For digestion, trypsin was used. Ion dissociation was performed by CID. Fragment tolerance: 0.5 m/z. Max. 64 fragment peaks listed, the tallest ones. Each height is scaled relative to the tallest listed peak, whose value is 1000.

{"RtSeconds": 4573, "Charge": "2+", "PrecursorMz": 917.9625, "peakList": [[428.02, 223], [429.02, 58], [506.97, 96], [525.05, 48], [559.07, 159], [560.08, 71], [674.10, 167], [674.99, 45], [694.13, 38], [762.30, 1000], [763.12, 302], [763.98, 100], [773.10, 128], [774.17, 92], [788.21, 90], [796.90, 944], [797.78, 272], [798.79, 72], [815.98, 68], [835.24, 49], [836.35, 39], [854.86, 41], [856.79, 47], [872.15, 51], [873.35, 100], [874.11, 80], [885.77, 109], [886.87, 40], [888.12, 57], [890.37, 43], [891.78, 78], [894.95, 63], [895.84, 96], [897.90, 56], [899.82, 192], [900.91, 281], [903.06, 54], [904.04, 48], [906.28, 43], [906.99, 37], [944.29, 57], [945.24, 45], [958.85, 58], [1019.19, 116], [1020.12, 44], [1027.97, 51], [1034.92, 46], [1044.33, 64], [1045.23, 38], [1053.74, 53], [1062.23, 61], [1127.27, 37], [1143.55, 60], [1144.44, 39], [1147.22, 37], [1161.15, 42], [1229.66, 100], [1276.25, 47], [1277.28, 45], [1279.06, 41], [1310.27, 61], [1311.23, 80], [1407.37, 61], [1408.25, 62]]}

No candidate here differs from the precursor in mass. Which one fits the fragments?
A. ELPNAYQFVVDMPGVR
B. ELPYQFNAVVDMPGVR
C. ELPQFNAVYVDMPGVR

Best fit: A
In terms of matched b and y ions, the counts are 15 for A, 10 for B and 10 for C.

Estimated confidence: almost certain
Explained peaks: y14 2+ (796.90); y4 (428.02); y6 (674.10); y5 (559.07); y7 (773.10); y9 (1019.19); b5-H2O (506.97); a7 (788.21); y5 M+1 (560.08); b9-H2O (1044.33); b12 M+1 (1408.25); b9 (1062.23); b12 (1407.37); y4 M+1 (429.02); y8 (872.15); b5 (525.05); b11 (1276.25); y6 M+1 (674.99); b11 M+1 (1277.28); y9 M+1 (1020.12)